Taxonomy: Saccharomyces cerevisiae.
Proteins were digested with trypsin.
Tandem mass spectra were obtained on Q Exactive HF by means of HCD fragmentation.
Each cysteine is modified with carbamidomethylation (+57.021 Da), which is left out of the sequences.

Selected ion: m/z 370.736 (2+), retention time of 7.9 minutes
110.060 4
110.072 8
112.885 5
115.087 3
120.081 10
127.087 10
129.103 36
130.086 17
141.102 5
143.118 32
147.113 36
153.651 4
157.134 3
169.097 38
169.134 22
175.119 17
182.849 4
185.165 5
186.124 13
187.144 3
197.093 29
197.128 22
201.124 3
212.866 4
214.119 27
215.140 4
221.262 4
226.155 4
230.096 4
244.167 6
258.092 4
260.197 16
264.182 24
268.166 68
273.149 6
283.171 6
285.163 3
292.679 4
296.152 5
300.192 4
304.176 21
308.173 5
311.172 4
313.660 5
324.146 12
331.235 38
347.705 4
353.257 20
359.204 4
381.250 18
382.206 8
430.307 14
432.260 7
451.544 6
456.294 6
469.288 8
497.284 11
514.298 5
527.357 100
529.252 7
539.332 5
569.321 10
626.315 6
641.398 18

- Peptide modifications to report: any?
  Nope.

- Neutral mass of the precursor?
  739.457 Da [(m/z − 1.00728) × 2].

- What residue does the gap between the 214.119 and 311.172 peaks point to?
  The two peaks differ by 97.053; this matches proline (P), residue mass 97.053.

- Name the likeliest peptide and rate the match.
  VNPVAIK (very strong)

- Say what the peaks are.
  129.103: y1-H2O
130.086: y1-NH3
147.113: y1
186.124: a2
197.093: b2-NH3
214.119: b2
260.197: y2
264.182: y5²⁺
268.166: internal PVA
311.172: b3
331.235: y3
381.250: internal PVAI
382.206: internal NPVA
430.307: y4
527.357: y5
641.398: y6

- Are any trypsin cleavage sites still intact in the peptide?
  No missed sites.

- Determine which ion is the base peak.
  At m/z 527.357: y5, corresponding to the last 5 residues (PVAIK), charge 1+.